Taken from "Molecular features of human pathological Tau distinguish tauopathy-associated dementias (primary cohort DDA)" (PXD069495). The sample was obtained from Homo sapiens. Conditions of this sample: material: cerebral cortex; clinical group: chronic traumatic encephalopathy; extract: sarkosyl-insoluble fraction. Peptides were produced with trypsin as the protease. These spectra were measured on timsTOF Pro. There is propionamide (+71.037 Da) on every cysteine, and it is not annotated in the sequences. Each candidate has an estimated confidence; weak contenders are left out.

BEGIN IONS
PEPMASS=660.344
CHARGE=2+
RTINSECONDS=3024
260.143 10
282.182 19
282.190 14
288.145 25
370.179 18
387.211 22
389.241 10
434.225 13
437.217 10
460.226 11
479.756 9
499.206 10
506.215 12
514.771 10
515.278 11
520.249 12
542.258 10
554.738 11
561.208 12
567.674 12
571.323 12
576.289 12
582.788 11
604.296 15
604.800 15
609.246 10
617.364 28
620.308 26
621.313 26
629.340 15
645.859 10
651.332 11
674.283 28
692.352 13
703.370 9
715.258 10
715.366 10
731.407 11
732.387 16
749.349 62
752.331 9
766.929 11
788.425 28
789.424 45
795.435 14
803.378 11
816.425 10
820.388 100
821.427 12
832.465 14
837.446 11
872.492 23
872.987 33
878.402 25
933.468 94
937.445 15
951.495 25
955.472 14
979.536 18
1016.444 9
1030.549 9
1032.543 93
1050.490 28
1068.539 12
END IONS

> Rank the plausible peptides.
LCVIAECGELK
Probability: 0.99

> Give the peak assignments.
389.241 y(3)+, 620.308 y(5)+, 749.349 y(6)+, 820.388 y(7)+, 933.468 y(8)+, 1032.543 y(9)+, 387.211 b(3)+, 571.323 b(5)+, 260.143 a(2)+, 651.332 parent-H2O++

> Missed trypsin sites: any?
None were missed.

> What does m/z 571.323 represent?
At m/z 571.323: b(5)+, corresponding to the first 5 residues (LCVIA), charge 1+.

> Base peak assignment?
The identity of the m/z 820.388 peak is y(7)+: the last 7 residues (AECGELK), charge 1+.